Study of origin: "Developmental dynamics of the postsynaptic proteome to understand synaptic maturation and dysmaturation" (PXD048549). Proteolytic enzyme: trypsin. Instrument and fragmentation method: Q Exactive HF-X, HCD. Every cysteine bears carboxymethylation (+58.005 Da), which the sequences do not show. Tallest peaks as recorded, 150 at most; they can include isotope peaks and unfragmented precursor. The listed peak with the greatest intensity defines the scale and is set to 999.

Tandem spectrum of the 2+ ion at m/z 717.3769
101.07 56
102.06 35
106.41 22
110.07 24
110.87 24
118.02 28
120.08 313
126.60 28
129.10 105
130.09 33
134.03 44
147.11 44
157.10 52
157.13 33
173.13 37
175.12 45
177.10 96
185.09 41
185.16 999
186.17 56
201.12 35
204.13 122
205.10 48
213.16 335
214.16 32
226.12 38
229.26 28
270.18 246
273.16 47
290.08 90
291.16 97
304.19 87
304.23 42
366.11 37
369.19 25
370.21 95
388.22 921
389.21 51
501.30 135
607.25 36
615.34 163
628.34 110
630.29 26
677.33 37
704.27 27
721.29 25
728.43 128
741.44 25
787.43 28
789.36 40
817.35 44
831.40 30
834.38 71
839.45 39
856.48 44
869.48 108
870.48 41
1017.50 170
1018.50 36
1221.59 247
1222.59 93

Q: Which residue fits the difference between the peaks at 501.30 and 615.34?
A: The gap is 114.04, which matches asparagine (N), residue mass 114.04.

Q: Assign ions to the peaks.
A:
immonium Q	101.07
immonium F	120.08
y1-H2O	129.10
y1-NH3	130.09
y1	147.11
internal PS-CO	157.10
internal GF-CO	177.10
internal PS	185.09
a2	185.16
a2 isotope	186.17
y2	204.13
internal GF	205.10
b2	213.16
b3	270.18
y3-H2O	273.16
internal CQ	290.08
y3	291.16
internal GFC	366.11
y4-H2O	370.21
y4	388.22
y5	501.30
y6	615.34
y7	728.43
y8-NH3	839.45
y8	856.48
y9	1017.50
y9 isotope	1018.50
y11	1221.59
y11 isotope	1222.59

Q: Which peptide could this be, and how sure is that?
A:
* VLGFCQLNLPSGK (prob. 99%)
Probably mixed in: RPDPGPGPGPQLLGAIPELGGR (3+), giving y1 175.12, b3 369.19, y6 628.34, b7 677.33, b9 831.40, y9 869.48